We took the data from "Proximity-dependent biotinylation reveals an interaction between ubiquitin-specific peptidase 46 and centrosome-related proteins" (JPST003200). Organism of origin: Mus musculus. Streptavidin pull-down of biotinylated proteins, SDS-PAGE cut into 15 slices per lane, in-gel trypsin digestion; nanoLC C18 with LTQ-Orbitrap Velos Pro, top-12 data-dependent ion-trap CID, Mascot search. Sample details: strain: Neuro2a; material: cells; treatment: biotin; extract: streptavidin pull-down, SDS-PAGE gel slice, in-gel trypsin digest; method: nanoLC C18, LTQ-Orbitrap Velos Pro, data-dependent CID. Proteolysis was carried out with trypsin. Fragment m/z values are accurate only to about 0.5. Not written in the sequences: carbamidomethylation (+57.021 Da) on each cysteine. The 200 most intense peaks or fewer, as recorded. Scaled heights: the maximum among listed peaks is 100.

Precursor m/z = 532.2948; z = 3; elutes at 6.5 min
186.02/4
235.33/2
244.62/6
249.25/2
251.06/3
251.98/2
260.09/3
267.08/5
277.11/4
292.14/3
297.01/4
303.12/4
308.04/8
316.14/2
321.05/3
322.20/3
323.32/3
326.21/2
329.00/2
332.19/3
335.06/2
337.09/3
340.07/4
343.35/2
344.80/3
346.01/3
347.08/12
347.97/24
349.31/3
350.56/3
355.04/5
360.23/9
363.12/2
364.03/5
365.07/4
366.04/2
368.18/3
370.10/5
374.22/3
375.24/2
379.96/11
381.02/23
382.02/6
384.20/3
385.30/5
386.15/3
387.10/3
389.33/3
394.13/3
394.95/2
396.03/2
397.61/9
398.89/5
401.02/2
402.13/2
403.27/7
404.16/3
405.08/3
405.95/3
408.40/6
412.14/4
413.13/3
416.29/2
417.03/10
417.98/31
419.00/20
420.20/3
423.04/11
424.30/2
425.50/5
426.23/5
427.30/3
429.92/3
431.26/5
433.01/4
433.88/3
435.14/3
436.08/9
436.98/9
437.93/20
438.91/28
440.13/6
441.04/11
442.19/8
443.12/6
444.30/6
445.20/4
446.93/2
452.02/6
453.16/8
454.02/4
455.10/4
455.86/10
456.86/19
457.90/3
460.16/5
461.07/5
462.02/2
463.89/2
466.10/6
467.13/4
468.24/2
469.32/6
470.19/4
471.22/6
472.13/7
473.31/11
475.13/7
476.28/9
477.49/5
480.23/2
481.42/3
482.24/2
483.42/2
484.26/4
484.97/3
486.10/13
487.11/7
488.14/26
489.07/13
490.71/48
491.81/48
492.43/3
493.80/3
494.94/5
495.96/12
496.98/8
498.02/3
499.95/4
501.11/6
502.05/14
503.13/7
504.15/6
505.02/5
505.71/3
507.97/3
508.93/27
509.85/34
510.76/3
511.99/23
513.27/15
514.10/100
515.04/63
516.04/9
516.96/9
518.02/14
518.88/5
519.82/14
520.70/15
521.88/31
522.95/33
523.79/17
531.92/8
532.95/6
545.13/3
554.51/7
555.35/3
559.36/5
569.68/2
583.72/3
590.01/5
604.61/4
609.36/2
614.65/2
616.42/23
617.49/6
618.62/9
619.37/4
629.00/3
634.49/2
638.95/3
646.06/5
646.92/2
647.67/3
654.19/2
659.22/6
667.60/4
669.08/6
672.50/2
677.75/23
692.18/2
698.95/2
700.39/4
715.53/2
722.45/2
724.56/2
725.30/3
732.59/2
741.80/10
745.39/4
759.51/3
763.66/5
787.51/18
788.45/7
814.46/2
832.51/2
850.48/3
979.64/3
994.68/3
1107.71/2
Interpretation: IKKVFFSEGAQANR
Assignment confidence: confident, 99%
Error: -0.1 ppm | Species: Mus musculus | Order not fixed by the main ion series: K3-V4, F5-S7, E8-G9, A12-R14
Peak assignments:
360.23 → y(3)
488.14 → y(4)
559.36 → y(5)
677.75 → y(12)^2
741.80 → y(13)^2
469.32 → b(4)
850.48 → b(7)
1107.71 → b(10)
618.62 → b(11)^2
509.85 → b(9)-H2O^2
417.03 → y(8)^2 or b(7)-H2O^2
490.71 → y(9)^2 or b(8)^2
616.42 → b(5) or y(6)